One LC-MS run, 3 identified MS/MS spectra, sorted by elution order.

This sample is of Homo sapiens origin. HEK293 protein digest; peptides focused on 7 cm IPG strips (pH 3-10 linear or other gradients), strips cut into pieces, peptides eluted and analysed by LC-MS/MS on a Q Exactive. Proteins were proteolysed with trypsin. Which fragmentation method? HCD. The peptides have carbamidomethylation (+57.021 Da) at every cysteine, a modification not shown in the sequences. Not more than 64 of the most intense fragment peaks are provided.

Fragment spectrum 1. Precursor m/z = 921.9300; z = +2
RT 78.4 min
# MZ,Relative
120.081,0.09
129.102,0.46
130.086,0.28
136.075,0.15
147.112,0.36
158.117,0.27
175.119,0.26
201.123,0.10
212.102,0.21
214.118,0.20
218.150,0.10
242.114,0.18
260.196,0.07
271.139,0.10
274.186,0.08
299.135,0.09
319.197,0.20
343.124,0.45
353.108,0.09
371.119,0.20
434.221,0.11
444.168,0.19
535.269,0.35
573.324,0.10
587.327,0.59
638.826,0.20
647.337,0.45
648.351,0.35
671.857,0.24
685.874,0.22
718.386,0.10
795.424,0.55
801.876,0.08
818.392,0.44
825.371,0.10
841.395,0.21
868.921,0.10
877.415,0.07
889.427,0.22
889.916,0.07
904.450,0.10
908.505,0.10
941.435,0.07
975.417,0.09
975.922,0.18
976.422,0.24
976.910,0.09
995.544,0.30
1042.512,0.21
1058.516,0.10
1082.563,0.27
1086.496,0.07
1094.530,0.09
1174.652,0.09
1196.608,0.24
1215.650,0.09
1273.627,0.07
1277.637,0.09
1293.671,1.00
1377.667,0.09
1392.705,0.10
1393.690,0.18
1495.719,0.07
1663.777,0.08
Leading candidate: [Acetyl]-M[Oxidation]SASDPNSSIFLTDTAK (fairly confident)
Bond coverage: 13 of 16 | Residues the ladder does not order: M1-A3, S4-D5
Ion assignments: y12 (1293.671), y7 (795.424), y1-H2O (129.102), y12^2+ (647.337), y16-H2O^2+ (818.392), y1 (147.112), y6 (648.351), y5 (535.269), y9 (995.544), y1-NH3 (130.086), y10 (1082.563), y11 (1196.608), internal PN (212.102), y12-NH3^2+ (638.826), y3 (319.197), y4 (434.221), y2-NH3 (201.123), y2 (218.150), y8 (908.505), imm. F (120.081), internal PNS (299.135), y14 (1495.719)

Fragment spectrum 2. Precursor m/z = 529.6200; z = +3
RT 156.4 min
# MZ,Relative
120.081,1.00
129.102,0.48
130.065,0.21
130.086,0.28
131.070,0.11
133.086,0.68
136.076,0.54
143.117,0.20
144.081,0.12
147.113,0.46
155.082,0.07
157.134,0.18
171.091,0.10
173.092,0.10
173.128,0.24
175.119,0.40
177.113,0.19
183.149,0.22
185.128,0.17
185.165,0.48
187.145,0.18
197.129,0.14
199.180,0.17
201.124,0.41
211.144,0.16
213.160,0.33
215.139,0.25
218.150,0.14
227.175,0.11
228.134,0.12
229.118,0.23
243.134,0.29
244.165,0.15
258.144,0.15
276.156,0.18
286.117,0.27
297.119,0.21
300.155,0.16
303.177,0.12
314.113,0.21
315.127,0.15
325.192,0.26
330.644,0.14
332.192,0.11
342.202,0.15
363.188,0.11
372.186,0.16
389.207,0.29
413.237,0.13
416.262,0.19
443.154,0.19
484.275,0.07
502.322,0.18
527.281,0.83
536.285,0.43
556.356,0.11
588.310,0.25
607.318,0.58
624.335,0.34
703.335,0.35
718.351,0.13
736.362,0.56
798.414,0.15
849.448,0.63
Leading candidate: IVEANPLLEAFGNAK at M+1 (fairly confident)
Bond coverage: 12 of 14 | Residues the ladder does not order: I1-V2, F11-G12
Ion assignments: imm. F (120.081), b5 (527.281), y8 (849.448), y6 (607.318), y7 (736.362), a2 (185.165), y1-H2O (129.102), y1 (147.113), y5 (536.285), y2-NH3 (201.124), b6 (624.335), b2 (213.160), internal LE (243.134), y1-NH3 (130.086), internal LE-CO (215.139), internal VE (229.118), internal PL-CO (183.149), internal LL-CO (199.180), internal PL (211.144), y4-NH3 (372.186), internal VEA (300.155), b3 (342.202), y2 (218.150), y7-H2O (718.351), b4 (413.237), y3 (332.192), internal LL (227.175)

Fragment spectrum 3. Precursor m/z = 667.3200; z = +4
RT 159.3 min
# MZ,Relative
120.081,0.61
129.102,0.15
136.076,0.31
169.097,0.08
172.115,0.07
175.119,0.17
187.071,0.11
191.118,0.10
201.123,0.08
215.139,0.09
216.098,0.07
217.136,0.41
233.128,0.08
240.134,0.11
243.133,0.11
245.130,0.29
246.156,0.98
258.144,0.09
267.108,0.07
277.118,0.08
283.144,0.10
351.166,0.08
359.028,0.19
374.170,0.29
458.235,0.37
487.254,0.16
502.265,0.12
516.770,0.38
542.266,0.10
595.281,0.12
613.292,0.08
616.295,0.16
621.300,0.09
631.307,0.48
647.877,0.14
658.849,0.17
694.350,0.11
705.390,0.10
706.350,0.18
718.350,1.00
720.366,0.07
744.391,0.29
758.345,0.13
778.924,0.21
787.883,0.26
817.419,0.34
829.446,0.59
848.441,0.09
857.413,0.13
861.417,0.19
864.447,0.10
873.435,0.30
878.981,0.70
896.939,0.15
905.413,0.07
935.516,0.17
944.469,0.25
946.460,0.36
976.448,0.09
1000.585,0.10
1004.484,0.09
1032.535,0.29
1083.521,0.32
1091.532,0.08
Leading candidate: KEPFELEAFYTNLHEVPYPDAR at M+1 (fairly confident)
Bond coverage: 16 of 21 | Residues the ladder does not order: K1-E2, P3-F4, T11-L13, P19-D20
Ion assignments: y6 (718.350), y2 (246.156), imm. F (120.081), b5 (631.307), y4 (458.235), y8 (946.460), y7 (817.419), y9 (1083.521), imm. Y (136.076), b7 (873.435), b6 (744.391), internal PF (245.130), internal EPF (374.170), y13^2+ (787.883), b8 (944.469), y14^2+ (861.417), y12^2+ (706.350), y1 (175.119), internal PFELE (616.295), internal PFEL (487.254), y15^2+ (896.939), b4 (502.265), b2-H2O (240.134), internal EL (243.133), internal DA (187.071), y9^2+ (542.266), y5 (621.300), b2 (258.144), internal EL-CO (215.139), b9 (1091.532), y6-NH3^2+ (351.166), b5-H2O (613.292), internal FE (277.118), b3-H2O^2+ (169.097), internal HE (267.108), internal TN (216.098)